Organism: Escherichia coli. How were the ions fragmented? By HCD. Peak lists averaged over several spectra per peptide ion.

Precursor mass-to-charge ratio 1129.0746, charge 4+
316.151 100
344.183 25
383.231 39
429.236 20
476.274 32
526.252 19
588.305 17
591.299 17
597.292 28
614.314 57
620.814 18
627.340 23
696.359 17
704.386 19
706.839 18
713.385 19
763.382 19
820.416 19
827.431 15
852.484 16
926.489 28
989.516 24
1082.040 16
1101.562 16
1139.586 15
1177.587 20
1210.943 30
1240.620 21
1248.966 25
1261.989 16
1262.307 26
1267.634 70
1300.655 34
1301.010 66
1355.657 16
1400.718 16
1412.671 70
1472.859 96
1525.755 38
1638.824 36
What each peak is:
316.151  b3
344.183  y6-NH3^2+
429.236  b4
476.274  y4
526.252  b5-NH3
591.299  y5
597.292  b6-NH3
614.314  b6
620.814  y11^2+
696.359  b7-NH3
704.386  y6
706.839  y13^2+
713.385  b7
763.382  y14^2+
989.516  y9
1177.587  y21-NH3^2+
1210.943  y32^3+
1240.620  y11
1267.634  y34^3+
1300.655  y35^3+
1301.010  y35^3+ 13C
1355.657  y12
1412.671  y13
1525.755  y14
Candidates, best first:
1) SDILNAVGITLDETTTRENVMQLFNVLLGDNHGLDIDTLDK (confidence 0.90)
PTMs: none; Molecular formula: C194H318N52O69S; Calculated mass: 4512.2694 Da; Share of listed intensity explained: 66%; Bond coverage: 13 of 40; Protein: Glycine dehydrogenase (decarboxylating) (gcvP, P33195); Location: 414-454